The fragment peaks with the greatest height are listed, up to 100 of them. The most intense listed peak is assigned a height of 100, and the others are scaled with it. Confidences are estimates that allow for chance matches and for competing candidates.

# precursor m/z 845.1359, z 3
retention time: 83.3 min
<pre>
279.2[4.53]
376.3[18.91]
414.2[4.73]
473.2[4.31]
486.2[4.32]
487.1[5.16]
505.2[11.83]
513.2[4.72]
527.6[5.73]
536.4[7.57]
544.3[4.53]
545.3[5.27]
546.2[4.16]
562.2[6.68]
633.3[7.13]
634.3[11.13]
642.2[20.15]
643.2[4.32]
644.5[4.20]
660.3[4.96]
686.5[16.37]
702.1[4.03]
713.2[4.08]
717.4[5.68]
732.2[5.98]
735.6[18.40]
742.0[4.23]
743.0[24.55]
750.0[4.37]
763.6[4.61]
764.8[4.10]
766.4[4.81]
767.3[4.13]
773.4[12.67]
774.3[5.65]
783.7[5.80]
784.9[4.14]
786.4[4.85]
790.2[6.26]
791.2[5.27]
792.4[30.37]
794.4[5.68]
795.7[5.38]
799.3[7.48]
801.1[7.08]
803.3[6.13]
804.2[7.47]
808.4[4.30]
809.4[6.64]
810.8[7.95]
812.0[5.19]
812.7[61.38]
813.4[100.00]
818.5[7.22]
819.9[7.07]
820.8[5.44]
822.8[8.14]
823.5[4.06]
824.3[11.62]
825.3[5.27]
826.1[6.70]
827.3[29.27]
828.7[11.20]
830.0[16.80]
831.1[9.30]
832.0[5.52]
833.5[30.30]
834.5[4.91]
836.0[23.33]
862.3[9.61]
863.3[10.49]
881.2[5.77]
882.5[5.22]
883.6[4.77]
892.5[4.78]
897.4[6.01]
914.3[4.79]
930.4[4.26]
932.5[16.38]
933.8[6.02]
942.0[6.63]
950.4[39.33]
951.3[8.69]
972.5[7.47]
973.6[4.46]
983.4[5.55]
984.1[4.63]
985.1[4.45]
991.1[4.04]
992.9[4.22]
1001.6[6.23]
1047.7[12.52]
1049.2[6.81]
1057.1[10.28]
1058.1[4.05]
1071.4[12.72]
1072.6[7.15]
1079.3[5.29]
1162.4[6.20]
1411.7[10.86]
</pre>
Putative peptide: [+229.1629]-SPVFIAQVGQDLVSQTEEK[+229.1629] (confidence 0.99)
Matched intensity: 34% | Bond coverage: 14 of 18 | Taxon: Homo sapiens | Residues whose order the peaks leave open: S1-P2, A6-Q7, G9-D11
Peak identities: y(1) at 376.3 | b(2) at 414.2 | y(2) at 505.2 | b(3) at 513.2 | y(3) at 634.3 | b(4)-H2O at 642.2 | b(4)-H2O isotope at 643.2 | b(4) at 660.3 | b(11)++ at 686.5 | y(4)-H2O at 717.4 | y(4) at 735.6 | b(12)++ at 743.0 | b(5) at 773.4 | b(5) isotope at 774.3 | b(13)++ at 792.4 | b(14)++ at 836.0 | y(5) at 863.3 | y(6)-H2O at 932.5 | y(6) at 950.4 | y(6) isotope at 951.3 | b(7) at 972.5 | b(7) isotope at 973.6 | b(8) at 1071.4 | b(8) isotope at 1072.6 | y(8) at 1162.4

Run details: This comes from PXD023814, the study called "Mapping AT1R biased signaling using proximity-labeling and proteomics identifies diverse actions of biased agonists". The sample was sourced from Homo sapiens. Sample conditions: material: cells (streptavidin-enriched proximity-labeled proteins); genotype: doxycycline-inducible AT1R-APEX overexpression; extract: biotin-streptavidin enrichment; method: TMT multiplexed labeling, Orbitrap. The digesting enzyme was trypsin. These are CID spectra. Fragment m/z values are accurate only to about 0.5.